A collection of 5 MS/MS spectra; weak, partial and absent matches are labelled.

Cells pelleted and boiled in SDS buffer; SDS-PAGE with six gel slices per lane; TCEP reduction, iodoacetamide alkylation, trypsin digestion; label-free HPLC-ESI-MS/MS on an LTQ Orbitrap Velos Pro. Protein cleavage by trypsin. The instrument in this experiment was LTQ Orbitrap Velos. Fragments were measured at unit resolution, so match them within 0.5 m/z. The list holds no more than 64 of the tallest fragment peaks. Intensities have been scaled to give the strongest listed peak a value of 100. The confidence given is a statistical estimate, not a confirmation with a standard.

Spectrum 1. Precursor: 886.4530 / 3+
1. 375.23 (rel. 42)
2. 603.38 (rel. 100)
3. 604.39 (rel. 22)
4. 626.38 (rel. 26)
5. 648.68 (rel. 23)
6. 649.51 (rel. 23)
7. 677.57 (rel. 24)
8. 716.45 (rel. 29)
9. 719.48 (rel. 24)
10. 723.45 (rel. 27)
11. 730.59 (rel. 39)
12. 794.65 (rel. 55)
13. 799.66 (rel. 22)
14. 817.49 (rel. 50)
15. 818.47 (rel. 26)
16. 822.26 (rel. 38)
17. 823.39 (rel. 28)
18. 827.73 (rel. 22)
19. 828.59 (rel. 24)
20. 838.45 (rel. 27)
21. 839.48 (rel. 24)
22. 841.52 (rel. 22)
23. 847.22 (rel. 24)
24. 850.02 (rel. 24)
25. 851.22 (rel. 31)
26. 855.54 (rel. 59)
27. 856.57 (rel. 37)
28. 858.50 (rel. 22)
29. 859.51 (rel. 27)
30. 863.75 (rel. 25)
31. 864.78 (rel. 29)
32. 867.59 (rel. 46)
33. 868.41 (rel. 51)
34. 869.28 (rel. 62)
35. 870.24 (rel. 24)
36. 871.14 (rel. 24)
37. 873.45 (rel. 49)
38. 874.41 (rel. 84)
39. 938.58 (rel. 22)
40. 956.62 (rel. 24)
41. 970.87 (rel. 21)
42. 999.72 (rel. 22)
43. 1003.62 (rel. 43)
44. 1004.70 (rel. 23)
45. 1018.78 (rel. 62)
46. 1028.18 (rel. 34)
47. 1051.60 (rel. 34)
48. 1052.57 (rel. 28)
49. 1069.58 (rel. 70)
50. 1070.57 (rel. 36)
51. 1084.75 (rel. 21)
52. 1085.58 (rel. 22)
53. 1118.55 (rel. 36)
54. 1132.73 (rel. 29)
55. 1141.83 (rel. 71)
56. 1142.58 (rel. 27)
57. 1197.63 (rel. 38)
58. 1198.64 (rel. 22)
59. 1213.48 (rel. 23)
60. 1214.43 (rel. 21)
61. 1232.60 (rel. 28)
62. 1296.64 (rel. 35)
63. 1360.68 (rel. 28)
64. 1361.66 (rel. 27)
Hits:
1. VLAQDNTLTIQVGANDGETIDIDLK selected as M+1 - moderate
2. VLAQDNTLTIQ(+0.98)VGANDGETIDIDLK - very low
Precursor neutral mass: 2656.337 Da (M+1 peak)
Identified fragments (best match):
1. 375.23 (rel. 42) (y3)
2. 603.38 (rel. 100) (y5)
3. 604.39 (rel. 22) (y5+i)
4. 626.38 (rel. 26) (unassigned)
5. 648.68 (rel. 23) (unassigned)
6. 649.51 (rel. 23) (unassigned)
7. 677.57 (rel. 24) (b13^2)
8. 716.45 (rel. 29) (y6)
9. 719.48 (rel. 24) (unassigned)
10. 723.45 (rel. 27) (unassigned)
11. 730.59 (rel. 39) (y14^2)
12. 794.65 (rel. 55) (y15^2)
13. 799.66 (rel. 22) (unassigned)
14. 817.49 (rel. 50) (y7)
15. 818.47 (rel. 26) (y7+i)
16. 822.26 (rel. 38) (unassigned)
17. 823.39 (rel. 28) (unassigned)
18. 827.73 (rel. 22) (b16^2)
19. 828.59 (rel. 24) (unassigned)
20. 838.45 (rel. 27) (b8-NH3)
21. 839.48 (rel. 24) (unassigned)
22. 841.52 (rel. 22) (unassigned)
23. 847.22 (rel. 24) (unassigned)
24. 850.02 (rel. 24) (unassigned)
25. 851.22 (rel. 31) (y16^2)
26. 855.54 (rel. 59) (b8)
27. 856.57 (rel. 37) (b8+i)
28. 858.50 (rel. 22) (unassigned)
29. 859.51 (rel. 27) (unassigned)
30. 863.75 (rel. 25) (unassigned)
31. 864.78 (rel. 29) (unassigned)
32. 867.59 (rel. 46) (unassigned)
33. 868.41 (rel. 51) (unassigned)
34. 869.28 (rel. 62) (unassigned)
35. 870.24 (rel. 24) (unassigned)
36. 871.14 (rel. 24) (unassigned)
37. 873.45 (rel. 49) (unassigned)
38. 874.41 (rel. 84) (unassigned)
39. 938.58 (rel. 22) (b9-H2O)
40. 956.62 (rel. 24) (b9)
41. 970.87 (rel. 21) (b19^2)
42. 999.72 (rel. 22) (y19-H2O^2)
43. 1003.62 (rel. 43) (y9)
44. 1004.70 (rel. 23) (y9+i)
45. 1018.78 (rel. 62) (b20-H2O^2)
46. 1028.18 (rel. 34) (unassigned)
47. 1051.60 (rel. 34) (b10-H2O)
48. 1052.57 (rel. 28) (unassigned)
49. 1069.58 (rel. 70) (b10)
50. 1070.57 (rel. 36) (b10+i)
51. 1084.75 (rel. 21) (unassigned)
52. 1085.58 (rel. 22) (unassigned)
53. 1118.55 (rel. 36) (y10)
54. 1132.73 (rel. 29) (b22-H2O^2)
55. 1141.83 (rel. 71) (b22^2)
56. 1142.58 (rel. 27) (unassigned)
57. 1197.63 (rel. 38) (b11)
58. 1198.64 (rel. 22) (b11+i)
59. 1213.48 (rel. 23) (unassigned)
60. 1214.43 (rel. 21) (unassigned)
61. 1232.60 (rel. 28) (y11)
62. 1296.64 (rel. 35) (b12)
63. 1360.68 (rel. 28) (y13)
64. 1361.66 (rel. 27) (y13+i)

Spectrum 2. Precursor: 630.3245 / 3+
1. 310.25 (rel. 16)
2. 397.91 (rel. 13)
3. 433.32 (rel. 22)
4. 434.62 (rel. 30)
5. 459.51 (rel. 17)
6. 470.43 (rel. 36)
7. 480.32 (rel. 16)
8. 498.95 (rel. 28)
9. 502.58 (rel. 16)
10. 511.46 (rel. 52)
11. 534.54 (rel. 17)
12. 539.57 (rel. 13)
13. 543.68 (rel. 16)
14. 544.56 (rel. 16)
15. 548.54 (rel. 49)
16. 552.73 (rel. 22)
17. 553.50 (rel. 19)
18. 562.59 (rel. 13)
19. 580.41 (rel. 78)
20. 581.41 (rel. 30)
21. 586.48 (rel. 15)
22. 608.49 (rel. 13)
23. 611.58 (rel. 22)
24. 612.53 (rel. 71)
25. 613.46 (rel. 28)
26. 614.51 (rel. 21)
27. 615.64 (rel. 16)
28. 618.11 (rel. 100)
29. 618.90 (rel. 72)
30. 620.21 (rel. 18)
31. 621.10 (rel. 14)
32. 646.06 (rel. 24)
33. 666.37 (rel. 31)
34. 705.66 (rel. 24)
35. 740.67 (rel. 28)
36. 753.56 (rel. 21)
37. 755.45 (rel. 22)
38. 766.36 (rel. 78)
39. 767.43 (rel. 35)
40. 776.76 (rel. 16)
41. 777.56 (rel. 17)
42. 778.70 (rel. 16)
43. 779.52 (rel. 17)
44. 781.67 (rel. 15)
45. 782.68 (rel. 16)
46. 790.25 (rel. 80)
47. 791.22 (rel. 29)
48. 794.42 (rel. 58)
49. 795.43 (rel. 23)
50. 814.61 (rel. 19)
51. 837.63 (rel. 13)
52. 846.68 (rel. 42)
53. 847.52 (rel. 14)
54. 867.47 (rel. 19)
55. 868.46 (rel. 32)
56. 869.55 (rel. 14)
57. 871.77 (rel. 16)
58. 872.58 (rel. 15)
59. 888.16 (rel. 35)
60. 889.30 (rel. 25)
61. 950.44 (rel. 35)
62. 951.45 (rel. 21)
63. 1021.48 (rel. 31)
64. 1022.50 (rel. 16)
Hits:
1. (+42.01)-LDKDQLIAGVQDAFADK - moderate
Precursor neutral mass: 1887.952 Da
Identified fragments:
1. 310.25 (rel. 16) (unassigned)
2. 397.91 (rel. 13) (y7^2)
3. 433.32 (rel. 22) (unassigned)
4. 434.62 (rel. 30) (unassigned)
5. 459.51 (rel. 17) (unassigned)
6. 470.43 (rel. 36) (b8^2)
7. 480.32 (rel. 16) (y4)
8. 498.95 (rel. 28) (b9^2)
9. 502.58 (rel. 16) (unassigned)
10. 511.46 (rel. 52) (y10^2)
11. 534.54 (rel. 17) (unassigned)
12. 539.57 (rel. 13) (unassigned)
13. 543.68 (rel. 16) (unassigned)
14. 544.56 (rel. 16) (unassigned)
15. 548.54 (rel. 49) (b10^2)
16. 552.73 (rel. 22) (unassigned)
17. 553.50 (rel. 19) (unassigned)
18. 562.59 (rel. 13) (unassigned)
19. 580.41 (rel. 78) (unassigned)
20. 581.41 (rel. 30) (unassigned)
21. 586.48 (rel. 15) (unassigned)
22. 608.49 (rel. 13) (unassigned)
23. 611.58 (rel. 22) (unassigned)
24. 612.53 (rel. 71) (b11^2)
25. 613.46 (rel. 28) (unassigned)
26. 614.51 (rel. 21) (unassigned)
27. 615.64 (rel. 16) (unassigned)
28. 618.11 (rel. 100) (unassigned)
29. 618.90 (rel. 72) (unassigned)
30. 620.21 (rel. 18) (unassigned)
31. 621.10 (rel. 14) (unassigned)
32. 646.06 (rel. 24) (unassigned)
33. 666.37 (rel. 31) (y6)
34. 705.66 (rel. 24) (b13^2)
35. 740.67 (rel. 28) (unassigned)
36. 753.56 (rel. 21) (unassigned)
37. 755.45 (rel. 22) (b6)
38. 766.36 (rel. 78) (unassigned)
39. 767.43 (rel. 35) (unassigned)
40. 776.76 (rel. 16) (unassigned)
41. 777.56 (rel. 17) (unassigned)
42. 778.70 (rel. 16) (unassigned)
43. 779.52 (rel. 17) (unassigned)
44. 781.67 (rel. 15) (unassigned)
45. 782.68 (rel. 16) (unassigned)
46. 790.25 (rel. 80) (unassigned)
47. 791.22 (rel. 29) (unassigned)
48. 794.42 (rel. 58) (y7)
49. 795.43 (rel. 23) (y7+i)
50. 814.61 (rel. 19) (b15^2)
51. 837.63 (rel. 13) (unassigned)
52. 846.68 (rel. 42) (unassigned)
53. 847.52 (rel. 14) (unassigned)
54. 867.47 (rel. 19) (y16^2)
55. 868.46 (rel. 32) (b7)
56. 869.55 (rel. 14) (b7+i)
57. 871.77 (rel. 16) (unassigned)
58. 872.58 (rel. 15) (unassigned)
59. 888.16 (rel. 35) (unassigned)
60. 889.30 (rel. 25) (unassigned)
61. 950.44 (rel. 35) (y9)
62. 951.45 (rel. 21) (y9+i)
63. 1021.48 (rel. 31) (y10)
64. 1022.50 (rel. 16) (y10+i)

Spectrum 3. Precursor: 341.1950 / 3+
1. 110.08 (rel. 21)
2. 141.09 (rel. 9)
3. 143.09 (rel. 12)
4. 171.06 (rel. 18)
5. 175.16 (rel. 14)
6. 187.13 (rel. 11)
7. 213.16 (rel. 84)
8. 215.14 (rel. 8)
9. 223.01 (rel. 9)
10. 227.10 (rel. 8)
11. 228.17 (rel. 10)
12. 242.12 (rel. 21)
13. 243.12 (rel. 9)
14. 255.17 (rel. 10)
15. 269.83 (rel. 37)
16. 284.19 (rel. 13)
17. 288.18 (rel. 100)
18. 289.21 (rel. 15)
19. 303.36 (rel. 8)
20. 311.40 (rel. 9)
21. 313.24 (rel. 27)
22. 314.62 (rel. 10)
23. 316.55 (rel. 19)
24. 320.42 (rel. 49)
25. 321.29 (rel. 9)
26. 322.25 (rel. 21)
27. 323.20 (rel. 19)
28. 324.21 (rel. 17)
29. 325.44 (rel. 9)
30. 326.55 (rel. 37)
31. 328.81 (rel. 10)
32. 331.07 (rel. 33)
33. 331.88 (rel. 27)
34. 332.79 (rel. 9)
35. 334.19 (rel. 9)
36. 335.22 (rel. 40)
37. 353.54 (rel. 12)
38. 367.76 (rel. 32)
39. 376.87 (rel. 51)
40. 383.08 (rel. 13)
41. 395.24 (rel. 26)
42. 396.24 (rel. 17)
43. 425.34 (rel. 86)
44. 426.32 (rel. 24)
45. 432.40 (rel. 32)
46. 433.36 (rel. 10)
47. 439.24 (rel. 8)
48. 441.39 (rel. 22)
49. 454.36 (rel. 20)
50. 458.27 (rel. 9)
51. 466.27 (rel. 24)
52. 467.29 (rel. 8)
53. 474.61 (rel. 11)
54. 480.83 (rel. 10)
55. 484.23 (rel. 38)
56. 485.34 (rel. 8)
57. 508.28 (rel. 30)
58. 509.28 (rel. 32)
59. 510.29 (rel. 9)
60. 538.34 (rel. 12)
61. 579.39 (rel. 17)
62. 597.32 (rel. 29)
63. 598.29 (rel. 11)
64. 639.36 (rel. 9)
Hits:
1. GT(-18.01)EITLHLR - low
2. GTE(-18.01)ITLHLR - very low
Same sequence; the site is what is uncertain.
Precursor neutral mass: 1020.563 Da
Identified fragments (best match):
1. 110.08 (rel. 21) (imm(H))
2. 141.09 (rel. 9) (b2)
3. 143.09 (rel. 12) (unassigned)
4. 171.06 (rel. 18) (unassigned)
5. 175.16 (rel. 14) (y1)
6. 187.13 (rel. 11) (unassigned)
7. 213.16 (rel. 84) (y3^2)
8. 215.14 (rel. 8) (unassigned)
9. 223.01 (rel. 9) (unassigned)
10. 227.10 (rel. 8) (unassigned)
11. 228.17 (rel. 10) (unassigned)
12. 242.12 (rel. 21) (a3)
13. 243.12 (rel. 9) (unassigned)
14. 255.17 (rel. 10) (unassigned)
15. 269.83 (rel. 37) (y4^2)
16. 284.19 (rel. 13) (unassigned)
17. 288.18 (rel. 100) (y2)
18. 289.21 (rel. 15) (unassigned)
19. 303.36 (rel. 8) (unassigned)
20. 311.40 (rel. 9) (unassigned)
21. 313.24 (rel. 27) (unassigned)
22. 314.62 (rel. 10) (unassigned)
23. 316.55 (rel. 19) (unassigned)
24. 320.42 (rel. 49) (y5^2)
25. 321.29 (rel. 9) (unassigned)
26. 322.25 (rel. 21) (unassigned)
27. 323.20 (rel. 19) (unassigned)
28. 324.21 (rel. 17) (unassigned)
29. 325.44 (rel. 9) (unassigned)
30. 326.55 (rel. 37) (unassigned)
31. 328.81 (rel. 10) (unassigned)
32. 331.07 (rel. 33) (unassigned)
33. 331.88 (rel. 27) (unassigned)
34. 332.79 (rel. 9) (unassigned)
35. 334.19 (rel. 9) (unassigned)
36. 335.22 (rel. 40) (parent-H2O^3)
37. 353.54 (rel. 12) (unassigned)
38. 367.76 (rel. 32) (b7^2)
39. 376.87 (rel. 51) (y6^2)
40. 383.08 (rel. 13) (unassigned)
41. 395.24 (rel. 26) (unassigned)
42. 396.24 (rel. 17) (unassigned)
43. 425.34 (rel. 86) (y3)
44. 426.32 (rel. 24) (y3+i)
45. 432.40 (rel. 32) (unassigned)
46. 433.36 (rel. 10) (unassigned)
47. 439.24 (rel. 8) (unassigned)
48. 441.39 (rel. 22) (y7^2)
49. 454.36 (rel. 20) (unassigned)
50. 458.27 (rel. 9) (unassigned)
51. 466.27 (rel. 24) (b5-H2O)
52. 467.29 (rel. 8) (b5-H2O+i)
53. 474.61 (rel. 11) (unassigned)
54. 480.83 (rel. 10) (unassigned)
55. 484.23 (rel. 38) (b5)
56. 485.34 (rel. 8) (b5+i)
57. 508.28 (rel. 30) (unassigned)
58. 509.28 (rel. 32) (unassigned)
59. 510.29 (rel. 9) (unassigned)
60. 538.34 (rel. 12) (y4)
61. 579.39 (rel. 17) (unassigned)
62. 597.32 (rel. 29) (b6)
63. 598.29 (rel. 11) (b6+i)
64. 639.36 (rel. 9) (y5)

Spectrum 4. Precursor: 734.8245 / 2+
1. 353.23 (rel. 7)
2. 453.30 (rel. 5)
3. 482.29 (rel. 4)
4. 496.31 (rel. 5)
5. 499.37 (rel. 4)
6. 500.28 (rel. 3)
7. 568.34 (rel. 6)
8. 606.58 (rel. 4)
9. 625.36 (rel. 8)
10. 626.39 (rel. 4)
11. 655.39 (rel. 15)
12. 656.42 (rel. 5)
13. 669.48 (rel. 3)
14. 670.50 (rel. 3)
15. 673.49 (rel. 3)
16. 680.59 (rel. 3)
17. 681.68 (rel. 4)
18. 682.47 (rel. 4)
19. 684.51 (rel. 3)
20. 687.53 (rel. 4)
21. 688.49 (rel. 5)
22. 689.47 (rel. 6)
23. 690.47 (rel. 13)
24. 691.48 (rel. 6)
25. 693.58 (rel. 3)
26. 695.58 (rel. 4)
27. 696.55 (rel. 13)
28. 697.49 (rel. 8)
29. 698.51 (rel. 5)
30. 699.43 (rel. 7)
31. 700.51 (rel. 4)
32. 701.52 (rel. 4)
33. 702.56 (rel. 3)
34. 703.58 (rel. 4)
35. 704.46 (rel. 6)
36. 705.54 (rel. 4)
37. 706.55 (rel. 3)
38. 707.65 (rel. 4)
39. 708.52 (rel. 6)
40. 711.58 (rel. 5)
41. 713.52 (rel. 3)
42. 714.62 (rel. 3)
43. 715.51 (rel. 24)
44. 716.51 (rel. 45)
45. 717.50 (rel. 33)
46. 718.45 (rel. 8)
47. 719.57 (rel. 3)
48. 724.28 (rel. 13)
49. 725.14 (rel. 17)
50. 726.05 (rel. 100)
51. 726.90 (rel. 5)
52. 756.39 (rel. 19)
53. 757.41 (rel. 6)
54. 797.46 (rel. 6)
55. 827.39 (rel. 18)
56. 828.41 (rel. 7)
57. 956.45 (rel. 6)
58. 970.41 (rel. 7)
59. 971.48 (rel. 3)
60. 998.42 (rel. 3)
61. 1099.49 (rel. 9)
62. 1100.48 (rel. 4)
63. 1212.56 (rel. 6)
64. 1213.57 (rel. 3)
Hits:
1. QQIEE(+14.02)ATSDYDR - moderate
2. QQIE(+14.02)EATSDYDR - very low
Same sequence; the site is what is uncertain.
Precursor neutral mass: 1467.634 Da
Identified fragments (best match):
1. 353.23 (rel. 7) (b3-NH3)
2. 453.30 (rel. 5) (y3)
3. 482.29 (rel. 4) (b4-NH3)
4. 496.31 (rel. 5) (unassigned)
5. 499.37 (rel. 4) (b4)
6. 500.28 (rel. 3) (unassigned)
7. 568.34 (rel. 6) (y4)
8. 606.58 (rel. 4) (unassigned)
9. 625.36 (rel. 8) (b5-NH3)
10. 626.39 (rel. 4) (b5-NH3+i)
11. 655.39 (rel. 15) (y5)
12. 656.42 (rel. 5) (y5+i)
13. 669.48 (rel. 3) (unassigned)
14. 670.50 (rel. 3) (unassigned)
15. 673.49 (rel. 3) (unassigned)
16. 680.59 (rel. 3) (unassigned)
17. 681.68 (rel. 4) (unassigned)
18. 682.47 (rel. 4) (unassigned)
19. 684.51 (rel. 3) (unassigned)
20. 687.53 (rel. 4) (unassigned)
21. 688.49 (rel. 5) (unassigned)
22. 689.47 (rel. 6) (unassigned)
23. 690.47 (rel. 13) (unassigned)
24. 691.48 (rel. 6) (unassigned)
25. 693.58 (rel. 3) (unassigned)
26. 695.58 (rel. 4) (unassigned)
27. 696.55 (rel. 13) (unassigned)
28. 697.49 (rel. 8) (unassigned)
29. 698.51 (rel. 5) (unassigned)
30. 699.43 (rel. 7) (unassigned)
31. 700.51 (rel. 4) (unassigned)
32. 701.52 (rel. 4) (unassigned)
33. 702.56 (rel. 3) (unassigned)
34. 703.58 (rel. 4) (unassigned)
35. 704.46 (rel. 6) (unassigned)
36. 705.54 (rel. 4) (unassigned)
37. 706.55 (rel. 3) (unassigned)
38. 707.65 (rel. 4) (unassigned)
39. 708.52 (rel. 6) (unassigned)
40. 711.58 (rel. 5) (unassigned)
41. 713.52 (rel. 3) (b6)
42. 714.62 (rel. 3) (unassigned)
43. 715.51 (rel. 24) (unassigned)
44. 716.51 (rel. 45) (unassigned)
45. 717.50 (rel. 33) (unassigned)
46. 718.45 (rel. 8) (unassigned)
47. 719.57 (rel. 3) (unassigned)
48. 724.28 (rel. 13) (unassigned)
49. 725.14 (rel. 17) (unassigned)
50. 726.05 (rel. 100) (parent-H2O^2)
51. 726.90 (rel. 5) (unassigned)
52. 756.39 (rel. 19) (y6)
53. 757.41 (rel. 6) (y6+i)
54. 797.46 (rel. 6) (b7-NH3)
55. 827.39 (rel. 18) (y7)
56. 828.41 (rel. 7) (y7+i)
57. 956.45 (rel. 6) (unassigned)
58. 970.41 (rel. 7) (y8)
59. 971.48 (rel. 3) (y8+i)
60. 998.42 (rel. 3) (b9-H2O)
61. 1099.49 (rel. 9) (y9)
62. 1100.48 (rel. 4) (y9+i)
63. 1212.56 (rel. 6) (y10)
64. 1213.57 (rel. 3) (y10+i)

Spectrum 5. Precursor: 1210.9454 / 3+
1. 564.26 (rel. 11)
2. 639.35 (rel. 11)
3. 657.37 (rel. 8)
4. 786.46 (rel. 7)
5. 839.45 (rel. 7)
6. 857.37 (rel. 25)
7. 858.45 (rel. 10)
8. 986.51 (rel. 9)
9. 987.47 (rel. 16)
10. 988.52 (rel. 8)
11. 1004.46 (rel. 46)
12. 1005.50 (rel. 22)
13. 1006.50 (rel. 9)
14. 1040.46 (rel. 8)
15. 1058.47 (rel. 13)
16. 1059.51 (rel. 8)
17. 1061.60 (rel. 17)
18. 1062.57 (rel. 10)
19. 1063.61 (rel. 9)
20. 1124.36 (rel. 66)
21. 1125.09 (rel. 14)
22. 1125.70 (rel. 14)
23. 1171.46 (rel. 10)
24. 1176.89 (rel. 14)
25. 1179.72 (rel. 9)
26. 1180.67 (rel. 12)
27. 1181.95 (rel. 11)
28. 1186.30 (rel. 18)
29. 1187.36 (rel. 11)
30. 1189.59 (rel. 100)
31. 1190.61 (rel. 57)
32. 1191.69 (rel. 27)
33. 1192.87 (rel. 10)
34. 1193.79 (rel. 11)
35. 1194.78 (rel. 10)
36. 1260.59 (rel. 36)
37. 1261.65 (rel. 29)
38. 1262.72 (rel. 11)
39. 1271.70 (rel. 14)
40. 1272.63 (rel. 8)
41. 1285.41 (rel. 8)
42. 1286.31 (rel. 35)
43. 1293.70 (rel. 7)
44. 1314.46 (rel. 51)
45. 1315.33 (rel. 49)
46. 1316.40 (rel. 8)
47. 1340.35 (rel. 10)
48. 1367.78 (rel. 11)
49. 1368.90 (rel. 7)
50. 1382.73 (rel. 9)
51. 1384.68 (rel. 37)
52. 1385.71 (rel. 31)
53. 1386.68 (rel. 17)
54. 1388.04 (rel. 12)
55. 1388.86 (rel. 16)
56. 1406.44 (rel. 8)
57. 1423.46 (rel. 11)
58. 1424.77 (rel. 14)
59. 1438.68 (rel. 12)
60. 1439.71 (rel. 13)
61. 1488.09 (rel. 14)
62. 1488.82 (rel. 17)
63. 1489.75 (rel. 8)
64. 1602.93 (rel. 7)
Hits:
1. (+42.01)-ASQNTIEAFGPLLPEFLGGSADLAPSNLTLWSGSK - very low
Precursor neutral mass: 3629.814 Da
Identified fragments:
1. 564.26 (rel. 11) (y5)
2. 639.35 (rel. 11) (b6-H2O)
3. 657.37 (rel. 8) (b6)
4. 786.46 (rel. 7) (b7)
5. 839.45 (rel. 7) (b8-H2O)
6. 857.37 (rel. 25) (b8)
7. 858.45 (rel. 10) (b8+i)
8. 986.51 (rel. 9) (b9-H2O)
9. 987.47 (rel. 16) (y9-H2O or b9-NH3)
10. 988.52 (rel. 8) (unassigned)
11. 1004.46 (rel. 46) (b9)
12. 1005.50 (rel. 22) (y9)
13. 1006.50 (rel. 9) (y9+i)
14. 1040.46 (rel. 8) (unassigned)
15. 1058.47 (rel. 13) (unassigned)
16. 1059.51 (rel. 8) (unassigned)
17. 1061.60 (rel. 17) (b10)
18. 1062.57 (rel. 10) (b10+i)
19. 1063.61 (rel. 9) (unassigned)
20. 1124.36 (rel. 66) (y22^2)
21. 1125.09 (rel. 14) (unassigned)
22. 1125.70 (rel. 14) (unassigned)
23. 1171.46 (rel. 10) (unassigned)
24. 1176.89 (rel. 14) (unassigned)
25. 1179.72 (rel. 9) (unassigned)
26. 1180.67 (rel. 12) (y23^2)
27. 1181.95 (rel. 11) (unassigned)
28. 1186.30 (rel. 18) (b23^2)
29. 1187.36 (rel. 11) (unassigned)
30. 1189.59 (rel. 100) (y11)
31. 1190.61 (rel. 57) (y11+i)
32. 1191.69 (rel. 27) (unassigned)
33. 1192.87 (rel. 10) (unassigned)
34. 1193.79 (rel. 11) (unassigned)
35. 1194.78 (rel. 10) (unassigned)
36. 1260.59 (rel. 36) (y12)
37. 1261.65 (rel. 29) (y12+i)
38. 1262.72 (rel. 11) (unassigned)
39. 1271.70 (rel. 14) (b12)
40. 1272.63 (rel. 8) (b12+i)
41. 1285.41 (rel. 8) (unassigned)
42. 1286.31 (rel. 35) (unassigned)
43. 1293.70 (rel. 7) (unassigned)
44. 1314.46 (rel. 51) (y26^2)
45. 1315.33 (rel. 49) (unassigned)
46. 1316.40 (rel. 8) (unassigned)
47. 1340.35 (rel. 10) (unassigned)
48. 1367.78 (rel. 11) (unassigned)
49. 1368.90 (rel. 7) (unassigned)
50. 1382.73 (rel. 9) (unassigned)
51. 1384.68 (rel. 37) (b13)
52. 1385.71 (rel. 31) (b13+i)
53. 1386.68 (rel. 17) (unassigned)
54. 1388.04 (rel. 12) (y27^2)
55. 1388.86 (rel. 16) (unassigned)
56. 1406.44 (rel. 8) (unassigned)
57. 1423.46 (rel. 11) (y28^2)
58. 1424.77 (rel. 14) (unassigned)
59. 1438.68 (rel. 12) (unassigned)
60. 1439.71 (rel. 13) (unassigned)
61. 1488.09 (rel. 14) (y29^2)
62. 1488.82 (rel. 17) (y14)
63. 1489.75 (rel. 8) (y14+i)
64. 1602.93 (rel. 7) (unassigned)